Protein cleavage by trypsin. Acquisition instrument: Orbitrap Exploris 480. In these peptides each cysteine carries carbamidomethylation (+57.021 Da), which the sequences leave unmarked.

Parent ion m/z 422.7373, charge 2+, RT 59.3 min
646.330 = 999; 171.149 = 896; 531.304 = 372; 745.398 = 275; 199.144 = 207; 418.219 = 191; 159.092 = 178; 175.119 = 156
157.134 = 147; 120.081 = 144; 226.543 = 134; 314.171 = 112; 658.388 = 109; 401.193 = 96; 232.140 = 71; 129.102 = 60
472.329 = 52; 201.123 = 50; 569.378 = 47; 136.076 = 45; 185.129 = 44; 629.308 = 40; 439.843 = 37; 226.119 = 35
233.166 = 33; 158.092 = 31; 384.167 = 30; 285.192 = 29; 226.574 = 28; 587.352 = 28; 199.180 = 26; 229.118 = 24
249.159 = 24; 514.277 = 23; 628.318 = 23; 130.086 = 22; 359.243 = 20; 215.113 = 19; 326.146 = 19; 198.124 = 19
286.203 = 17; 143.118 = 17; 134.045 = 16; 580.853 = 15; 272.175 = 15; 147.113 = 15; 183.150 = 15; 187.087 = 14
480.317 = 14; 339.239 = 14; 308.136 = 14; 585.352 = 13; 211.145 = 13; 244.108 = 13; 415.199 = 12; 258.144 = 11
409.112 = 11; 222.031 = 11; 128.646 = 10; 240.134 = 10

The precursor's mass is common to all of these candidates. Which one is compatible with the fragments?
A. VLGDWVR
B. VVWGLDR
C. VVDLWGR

C - VVDLWGR. Count of matched b and y ions: 2 for A, 4 for B and 8 for C.

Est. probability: 99%
Ions assigned: 175.119 y1, 232.140 y2, 418.219 y3, 531.304 y4, 646.330 y5, 745.398 y6, 199.144 b2, 314.171 b3, 158.092 y1-NH3, 215.113 y2-NH3, 401.193 y3-NH3, 514.277 y4-NH3, 628.318 y5-H2O, 629.308 y5-NH3, 171.149 a2, 201.123 int. DL-CO, 229.118 int. DL, 244.108 int. WG, 415.199 int. DLW, 159.092 imm W